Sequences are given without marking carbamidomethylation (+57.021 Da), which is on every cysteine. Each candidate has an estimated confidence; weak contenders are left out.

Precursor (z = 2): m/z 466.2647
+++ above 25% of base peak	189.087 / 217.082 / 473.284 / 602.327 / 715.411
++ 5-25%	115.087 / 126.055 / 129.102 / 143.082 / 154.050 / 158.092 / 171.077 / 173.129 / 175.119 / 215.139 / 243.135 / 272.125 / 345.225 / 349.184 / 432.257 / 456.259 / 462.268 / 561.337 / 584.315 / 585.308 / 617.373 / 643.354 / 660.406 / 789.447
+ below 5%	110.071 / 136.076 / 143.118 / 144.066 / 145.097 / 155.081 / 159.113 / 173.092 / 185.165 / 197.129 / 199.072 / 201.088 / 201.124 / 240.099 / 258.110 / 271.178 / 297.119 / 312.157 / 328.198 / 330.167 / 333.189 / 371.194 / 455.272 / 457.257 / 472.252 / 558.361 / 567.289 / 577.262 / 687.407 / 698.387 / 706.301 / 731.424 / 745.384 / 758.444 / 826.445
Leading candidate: AAEVVLSSR
Confidence in the match: good
PTMs: none
Calculated mass: 930.5134 Da
Mass error: +1.5 ppm
Intensity explained: 13%
Protein match: Putative amidase AmiB2 (amiB2, P9WQ97)
Protein positions: 350-358
Matched peaks: 115.087 a(2); 143.082 b(2); 158.092 y(1)-NH3; 175.119 y(1); 272.125 b(3); 349.184 y(3); 371.194 b(4); 457.257 prec-H2O++; 462.268 y(4); 561.337 y(5); 660.406 y(6); 789.447 y(7)

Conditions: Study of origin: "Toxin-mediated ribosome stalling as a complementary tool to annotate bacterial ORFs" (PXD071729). Taxon: Mycobacterium tuberculosis H37Rv. Digestion enzyme: trypsin. The instrument used was Orbitrap Eclipse.